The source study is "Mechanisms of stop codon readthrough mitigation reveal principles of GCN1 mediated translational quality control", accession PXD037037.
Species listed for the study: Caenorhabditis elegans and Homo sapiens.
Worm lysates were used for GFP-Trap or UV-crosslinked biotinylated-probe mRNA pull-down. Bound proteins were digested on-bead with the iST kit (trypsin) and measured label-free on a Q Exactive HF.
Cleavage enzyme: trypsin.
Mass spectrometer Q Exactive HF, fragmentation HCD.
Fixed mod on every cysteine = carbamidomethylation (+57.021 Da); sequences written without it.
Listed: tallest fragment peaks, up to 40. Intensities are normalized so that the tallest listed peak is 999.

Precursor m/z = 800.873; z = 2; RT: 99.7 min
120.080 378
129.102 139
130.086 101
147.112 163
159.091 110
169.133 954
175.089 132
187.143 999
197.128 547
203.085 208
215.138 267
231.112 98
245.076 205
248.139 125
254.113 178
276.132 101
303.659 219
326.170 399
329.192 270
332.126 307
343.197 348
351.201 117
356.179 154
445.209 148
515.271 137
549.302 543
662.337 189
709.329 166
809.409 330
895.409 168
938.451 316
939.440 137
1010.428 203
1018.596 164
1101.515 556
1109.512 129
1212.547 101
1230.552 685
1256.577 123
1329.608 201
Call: SSPVEYEFFWGPR
Estimated confidence: very strong
PTMs: none; Elemental formula: C77H101N17O21; Intensity explained: 36%; Backbone bonds with an ion: 8 of 12; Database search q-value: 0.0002; From protein: Melanoma-associated antigen H1 (MAGEH1, Q9H213); Location: 154-166; Taxon: Homo sapiens; Measured neutral mass: 1599.731 Da
Ion assignments: 1230.552 -> y9 | 1101.515 -> y8 | 326.170 -> int. PVE | 120.080 -> Imm-F | 809.409 -> y6 | 938.451 -> y7 | 329.192 -> y3 | 1329.608 -> y10 | 662.337 -> y5 | 254.113 -> b3-H2O | 515.271 -> y4 | 159.091 -> Imm-W | 1212.547 -> y9-H2O